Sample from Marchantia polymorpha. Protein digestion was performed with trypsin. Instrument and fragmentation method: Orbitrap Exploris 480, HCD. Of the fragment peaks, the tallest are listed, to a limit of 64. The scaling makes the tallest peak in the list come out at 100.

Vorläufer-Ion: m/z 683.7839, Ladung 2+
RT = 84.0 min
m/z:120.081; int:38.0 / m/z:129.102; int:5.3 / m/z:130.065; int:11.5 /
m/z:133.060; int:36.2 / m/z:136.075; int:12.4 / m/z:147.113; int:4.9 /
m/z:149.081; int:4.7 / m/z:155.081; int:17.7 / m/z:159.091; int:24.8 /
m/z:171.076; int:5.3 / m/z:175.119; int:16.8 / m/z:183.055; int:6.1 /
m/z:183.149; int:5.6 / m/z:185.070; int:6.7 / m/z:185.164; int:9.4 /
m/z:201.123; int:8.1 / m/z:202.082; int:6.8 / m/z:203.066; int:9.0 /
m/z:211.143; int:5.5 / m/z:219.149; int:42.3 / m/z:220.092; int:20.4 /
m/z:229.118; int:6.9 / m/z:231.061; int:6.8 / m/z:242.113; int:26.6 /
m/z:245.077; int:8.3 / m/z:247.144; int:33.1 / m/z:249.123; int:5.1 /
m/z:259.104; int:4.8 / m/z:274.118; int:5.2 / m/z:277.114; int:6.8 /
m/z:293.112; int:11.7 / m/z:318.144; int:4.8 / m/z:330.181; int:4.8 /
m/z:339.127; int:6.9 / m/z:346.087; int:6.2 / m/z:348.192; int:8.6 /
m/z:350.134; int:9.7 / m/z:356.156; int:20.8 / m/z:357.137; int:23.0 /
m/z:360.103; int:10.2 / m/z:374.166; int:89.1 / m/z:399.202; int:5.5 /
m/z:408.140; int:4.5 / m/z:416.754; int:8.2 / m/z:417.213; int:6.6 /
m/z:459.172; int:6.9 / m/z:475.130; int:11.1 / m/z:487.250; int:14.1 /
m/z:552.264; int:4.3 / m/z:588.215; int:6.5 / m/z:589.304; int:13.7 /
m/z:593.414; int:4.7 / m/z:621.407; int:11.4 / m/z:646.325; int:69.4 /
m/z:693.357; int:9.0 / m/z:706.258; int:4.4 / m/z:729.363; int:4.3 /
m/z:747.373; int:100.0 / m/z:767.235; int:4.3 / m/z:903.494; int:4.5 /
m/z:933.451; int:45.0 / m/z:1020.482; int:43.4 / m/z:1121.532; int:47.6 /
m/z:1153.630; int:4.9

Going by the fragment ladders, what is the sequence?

The 2+ precursor ion, m/z 683.7839, has neutral mass 1365.553 Da.

We read the y series from the C-terminus, starting from water plus a proton (19.018):
y1 133.060: +114.042 = N
y2 220.092: +87.032 = S
y3 277.114: +57.022 = G
y4 374.166: +97.052 = P
y5 487.250: +113.084 = L/I
The last y ion falls 879.31 short of MH+, which corresponds to unidentified residues

b-ion series, N-terminus onward, starting at 1.007 (a proton):
b2 229.118: +228.111 = a gap that may be D + L/I, or E + V, or M + P (this step gives no order)
b4 459.172: +230.054 = a gap consistent with D + D
b5 588.215: +129.043 = E

Across the two ladders, b 588.215 to the complement of y 487.250: 292.10 = a gap that may be E + Y (this step gives no order)

Combined: {228.111}{230.054}E{292.10}LPGSN. These steps give only the mass of each gap. L is written for L/I.

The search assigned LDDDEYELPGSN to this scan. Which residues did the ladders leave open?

228.111: LD, 228.111 by calculation
230.054: DD, 230.054 by calculation
292.10: YE, 292.106 by calculation
The peptide's calculated mass is 1365.557 Da.

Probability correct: 0.99
Ion assignments:
m/z 133.060: y1
m/z 136.075: imm(Y)
m/z 201.123: a2
m/z 202.082: y2-H2O
m/z 203.066: y2-NH3
m/z 220.092: y2
m/z 229.118: b2
m/z 242.113: internal PGS
m/z 259.104: y3-H2O
m/z 277.114: y3
m/z 346.087: internal DDD
m/z 356.156: y4-H2O
m/z 357.137: y4-NH3
m/z 360.103: internal DDE
m/z 374.166: y4
m/z 408.140: internal DEY
m/z 459.172: b4
m/z 475.130: internal DDDE
m/z 487.250: y5
m/z 588.215: b5